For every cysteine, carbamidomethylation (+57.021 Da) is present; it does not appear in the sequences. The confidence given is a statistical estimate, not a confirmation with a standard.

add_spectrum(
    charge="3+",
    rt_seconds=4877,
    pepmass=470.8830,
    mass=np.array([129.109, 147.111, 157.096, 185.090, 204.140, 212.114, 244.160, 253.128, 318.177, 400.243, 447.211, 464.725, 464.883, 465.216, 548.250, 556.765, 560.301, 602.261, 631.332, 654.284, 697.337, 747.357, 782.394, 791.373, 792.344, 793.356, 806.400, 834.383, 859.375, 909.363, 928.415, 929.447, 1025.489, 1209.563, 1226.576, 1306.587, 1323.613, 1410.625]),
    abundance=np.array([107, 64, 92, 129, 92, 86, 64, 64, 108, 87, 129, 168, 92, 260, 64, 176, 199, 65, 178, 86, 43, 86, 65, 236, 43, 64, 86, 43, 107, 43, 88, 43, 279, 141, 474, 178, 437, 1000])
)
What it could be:
#1 SPNSPHCAIENGK 99%
PTMs: only the fixed ones; Molecular formula: C57H91N19O21S; Monoisotopic mass: 1409.6358 Da; Error: -6.1 ppm; Matched intensity: 59%; Bonds covered: 11 of 12; Species: Helicobacter pylori; Neutral mass: 1409.627 Da
Matched peaks: 147.111 y1, 157.096 a2, 185.090 b2, 318.177 y3, 447.211 y4, 464.725 y8²⁺, 464.883 precursor-H2O³⁺, 465.216 precursor-NH3³⁺, 548.250 y10-NH3²⁺, 556.765 y10²⁺, 560.301 y5, 602.261 b6-H2O, 631.332 y6, 791.373 y7, 928.415 y8, 1025.489 y9, 1226.576 y11, 1306.587 y12-NH3, 1323.613 y12

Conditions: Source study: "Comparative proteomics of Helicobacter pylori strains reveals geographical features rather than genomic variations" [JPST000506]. Conditions of this sample: organism: Helicobacter pylori. The enzyme used for digestion was trypsin.